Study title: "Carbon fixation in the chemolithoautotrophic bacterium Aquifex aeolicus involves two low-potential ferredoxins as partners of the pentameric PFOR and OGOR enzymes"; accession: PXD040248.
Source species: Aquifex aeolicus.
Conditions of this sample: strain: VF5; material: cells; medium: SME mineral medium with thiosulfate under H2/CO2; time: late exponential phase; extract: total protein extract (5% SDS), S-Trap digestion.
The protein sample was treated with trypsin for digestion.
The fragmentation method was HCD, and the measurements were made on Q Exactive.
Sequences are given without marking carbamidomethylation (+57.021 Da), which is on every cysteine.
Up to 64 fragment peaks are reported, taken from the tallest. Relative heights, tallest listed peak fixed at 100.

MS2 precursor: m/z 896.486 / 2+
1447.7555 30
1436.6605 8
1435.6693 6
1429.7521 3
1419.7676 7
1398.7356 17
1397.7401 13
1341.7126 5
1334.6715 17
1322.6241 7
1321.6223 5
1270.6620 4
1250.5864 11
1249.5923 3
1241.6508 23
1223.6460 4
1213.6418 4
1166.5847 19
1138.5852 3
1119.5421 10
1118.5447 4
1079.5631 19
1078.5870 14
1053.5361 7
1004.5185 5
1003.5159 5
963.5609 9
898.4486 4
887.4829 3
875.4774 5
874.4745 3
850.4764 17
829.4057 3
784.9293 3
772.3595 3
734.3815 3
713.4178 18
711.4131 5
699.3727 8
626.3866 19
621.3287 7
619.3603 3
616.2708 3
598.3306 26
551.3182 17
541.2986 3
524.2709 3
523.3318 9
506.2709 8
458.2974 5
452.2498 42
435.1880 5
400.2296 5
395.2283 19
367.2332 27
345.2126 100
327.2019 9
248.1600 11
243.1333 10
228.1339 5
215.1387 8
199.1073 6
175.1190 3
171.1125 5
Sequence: [Gln->pyro-Glu]-QIGIGVYDIHSPAIPTK 0.99
Share of listed intensity explained: 70%
Protein: 5-methyltetrahydropteroyltriglutamate--homocysteine methyltransferase (metE, O67606)
Protein positions: 688-704
Taxon: Aquifex aeolicus
Neutral mass: 1790.957 Da
Labelled peaks: 248.1600 (y2 +TK); 345.2126 (y3 +P); 458.2974 (y4 +I); 626.3866 (y6 +PA); 713.4178 (y7 +S); 850.4764 (y8 +H); 963.5609 (y9 +I); 1078.5870 (y10 +D); 1241.6508 (y11 +Y); 621.3287 (y11++); 1397.7401 (y13 +GV); 699.3727 (y13++); 395.2283 (b4); 452.2498 (b5 +G); 551.3182 (b6 +V); 829.4057 (b8 +YD); 1166.5847 (b11 +IHS); 1334.6715 (b13 +PA); 1447.7555 (b14 +I); 327.2019 (y3-H2O); 1223.6460 (y11-H2O); 1429.7521 (b14-H2O); 367.2332 (a4); 1138.5852 (a11); 1419.7676 (a14); 887.4829 (prec-H2O++); 171.1125 (internal IG); 199.1073 (internal PT); 228.1339 (internal GIG); 435.1880 (internal GVYD); 1398.7356 (y13 isotope)
Likely interfering peptide: ELLNAMDEYIPTPQR (2+), giving 175.1190 (y1); 243.1333 (b2); 400.2296 (y3); 541.2986 (b5); 598.3306 (y5); 711.4131 (y6); 874.4745 (y7); 1003.5159 (y8); 1118.5447 (y9); 1249.5923 (y10)